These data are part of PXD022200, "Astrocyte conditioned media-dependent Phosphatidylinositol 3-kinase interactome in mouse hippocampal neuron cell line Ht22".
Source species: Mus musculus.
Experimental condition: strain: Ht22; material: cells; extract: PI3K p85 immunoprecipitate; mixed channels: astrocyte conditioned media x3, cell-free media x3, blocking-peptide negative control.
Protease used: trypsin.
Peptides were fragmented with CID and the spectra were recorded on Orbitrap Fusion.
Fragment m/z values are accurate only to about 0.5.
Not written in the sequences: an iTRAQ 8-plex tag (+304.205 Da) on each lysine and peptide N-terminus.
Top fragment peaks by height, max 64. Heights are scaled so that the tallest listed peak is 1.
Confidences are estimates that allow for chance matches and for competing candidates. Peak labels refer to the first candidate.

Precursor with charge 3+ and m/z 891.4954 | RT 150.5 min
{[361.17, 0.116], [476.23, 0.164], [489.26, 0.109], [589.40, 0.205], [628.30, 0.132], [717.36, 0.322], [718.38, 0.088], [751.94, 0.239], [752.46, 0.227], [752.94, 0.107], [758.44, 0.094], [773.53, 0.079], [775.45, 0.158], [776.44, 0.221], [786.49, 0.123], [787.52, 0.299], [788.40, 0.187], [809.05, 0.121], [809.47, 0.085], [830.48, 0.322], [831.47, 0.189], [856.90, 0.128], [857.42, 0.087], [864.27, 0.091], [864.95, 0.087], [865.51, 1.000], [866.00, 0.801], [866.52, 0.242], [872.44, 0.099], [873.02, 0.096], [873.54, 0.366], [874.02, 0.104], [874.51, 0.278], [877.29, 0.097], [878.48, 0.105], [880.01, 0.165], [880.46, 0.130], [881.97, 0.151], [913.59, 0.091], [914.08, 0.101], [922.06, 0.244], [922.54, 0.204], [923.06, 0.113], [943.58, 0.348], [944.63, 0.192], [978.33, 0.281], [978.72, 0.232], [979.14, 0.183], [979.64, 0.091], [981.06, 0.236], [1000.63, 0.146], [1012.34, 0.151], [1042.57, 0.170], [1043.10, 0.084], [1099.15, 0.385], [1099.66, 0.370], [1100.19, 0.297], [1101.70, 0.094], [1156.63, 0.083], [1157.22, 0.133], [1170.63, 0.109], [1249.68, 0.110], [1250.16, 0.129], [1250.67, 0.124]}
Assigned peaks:
361.17: y3
476.23: y4
589.40: y5
717.36: y6
830.48: y7
943.58: y8
1170.63: y10
786.49: y14^2
773.53: b4
1000.63: b6
1101.70: b7
751.94: b11^2
809.05: b12^2
865.51: b13^2
922.06: b14^2
978.72: b15^2
1042.57: b16^2
1099.15: b17^2
1156.63: b18^2
1249.68: b20^2
718.38: y6 isotope
831.47: y7 isotope
944.63: y8 isotope
Matches:
1. NQILNLTTDNANILLQIDN[Deamidated]AR (more likely than not)